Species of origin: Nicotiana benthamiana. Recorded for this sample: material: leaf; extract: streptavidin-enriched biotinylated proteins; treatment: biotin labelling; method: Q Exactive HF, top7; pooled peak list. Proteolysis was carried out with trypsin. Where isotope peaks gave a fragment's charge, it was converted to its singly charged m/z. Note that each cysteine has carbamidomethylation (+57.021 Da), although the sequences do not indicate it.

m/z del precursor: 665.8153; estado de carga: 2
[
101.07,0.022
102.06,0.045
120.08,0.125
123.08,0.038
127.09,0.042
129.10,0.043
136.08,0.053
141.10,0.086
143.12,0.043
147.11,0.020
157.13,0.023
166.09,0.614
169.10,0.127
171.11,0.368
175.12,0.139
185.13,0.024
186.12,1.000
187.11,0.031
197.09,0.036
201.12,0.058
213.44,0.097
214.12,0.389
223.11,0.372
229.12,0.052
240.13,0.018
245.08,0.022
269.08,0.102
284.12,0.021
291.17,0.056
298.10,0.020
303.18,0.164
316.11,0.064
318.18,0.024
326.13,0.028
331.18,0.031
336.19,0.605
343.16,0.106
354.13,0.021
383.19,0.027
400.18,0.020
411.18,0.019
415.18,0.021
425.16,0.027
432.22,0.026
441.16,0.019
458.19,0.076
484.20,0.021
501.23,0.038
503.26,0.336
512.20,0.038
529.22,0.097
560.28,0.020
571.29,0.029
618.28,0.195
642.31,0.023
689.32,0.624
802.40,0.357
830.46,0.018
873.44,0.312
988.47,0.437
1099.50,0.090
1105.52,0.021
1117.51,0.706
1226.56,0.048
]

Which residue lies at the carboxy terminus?
R, arginine.

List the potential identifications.
NVQ(deam)DAIADAEQR
Match probability: 0.99

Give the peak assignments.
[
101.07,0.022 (Q immonium)
102.06,0.045 (E immonium)
120.08,0.125 (?)
123.08,0.038 (?)
127.09,0.042 (?)
129.10,0.043 (?)
136.08,0.053 (?)
141.10,0.086 (?)
143.12,0.043 (?)
147.11,0.020 (?)
157.13,0.023 (internal AI-CO)
166.09,0.614 (?)
169.10,0.127 (?)
171.11,0.368 (?)
175.12,0.139 (y1)
185.13,0.024 (internal AI)
186.12,1.000 (a2)
187.11,0.031 (?)
197.09,0.036 (b2-NH3)
201.12,0.058 (internal VQ(deam)-CO)
213.44,0.097 (?)
214.12,0.389 (b2)
223.11,0.372 (?)
229.12,0.052 (internal VQ(deam))
240.13,0.018 (?)
245.08,0.022 (internal Q(deam)D)
269.08,0.102 (?)
284.12,0.021 (?)
291.17,0.056 (?)
298.10,0.020 (?)
303.18,0.164 (y2)
316.11,0.064 (internal Q(deam)DA)
318.18,0.024 (?)
326.13,0.028 (b3-NH3)
331.18,0.031 (?)
336.19,0.605 (?)
343.16,0.106 (b3)
354.13,0.021 (?)
383.19,0.027 (?)
400.18,0.020 (?)
411.18,0.019 (?)
415.18,0.021 (internal VQ(deam)DA)
425.16,0.027 (?)
432.22,0.026 (y3)
441.16,0.019 (b4-NH3)
458.19,0.076 (b4)
484.20,0.021 (?)
501.23,0.038 (a5)
503.26,0.336 (y4)
512.20,0.038 (b5-NH3)
529.22,0.097 (b5)
560.28,0.020 (?)
571.29,0.029 (?)
618.28,0.195 (y5)
642.31,0.023 (b6)
689.32,0.624 (y6)
802.40,0.357 (y7)
830.46,0.018 (?)
873.44,0.312 (y8)
988.47,0.437 (y9)
1099.50,0.090 (y10-H2O)
1105.52,0.021 (?)
1117.51,0.706 (y10)
1226.56,0.048 (?)
]